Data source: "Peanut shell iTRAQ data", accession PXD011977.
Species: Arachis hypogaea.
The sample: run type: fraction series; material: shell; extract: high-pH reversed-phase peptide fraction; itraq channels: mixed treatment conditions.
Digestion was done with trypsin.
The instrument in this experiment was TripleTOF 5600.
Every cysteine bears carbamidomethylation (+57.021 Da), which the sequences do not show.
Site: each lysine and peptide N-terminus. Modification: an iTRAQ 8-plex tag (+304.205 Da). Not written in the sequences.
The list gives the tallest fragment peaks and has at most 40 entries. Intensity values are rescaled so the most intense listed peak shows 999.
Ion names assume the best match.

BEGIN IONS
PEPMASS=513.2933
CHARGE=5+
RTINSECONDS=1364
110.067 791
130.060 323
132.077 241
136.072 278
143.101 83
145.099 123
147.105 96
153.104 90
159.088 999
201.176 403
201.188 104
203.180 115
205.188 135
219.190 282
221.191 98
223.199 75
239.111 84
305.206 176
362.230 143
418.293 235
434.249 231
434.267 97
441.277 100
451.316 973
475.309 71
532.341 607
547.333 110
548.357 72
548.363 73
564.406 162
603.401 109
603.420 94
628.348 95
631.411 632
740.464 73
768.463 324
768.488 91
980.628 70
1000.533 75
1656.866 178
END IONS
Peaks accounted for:
451.316 → y1
631.411 → b3
532.341 → b2
768.463 → b4
418.293 → b1
1656.866 → b12
564.406 → y2
441.277 → b5++
628.348 → y8-H2O++
603.420 → a3
740.464 → a4
980.628 → b6
Proposed peptide: LNVHLVAHTHDDVGWLK, 99%
Modifications: only the fixed ones
Elemental formula: C103[13C]14H184N32[15N]2O30
Monoisotopic mass: 2561.4328 Da
Precursor mass error: -1.0 ppm
Explained intensity: 39%
Bonds covered: 9 of 16
Precursor neutral mass: 2561.430 Da
Residues whose order the peaks leave open: A7-D12, V13-W15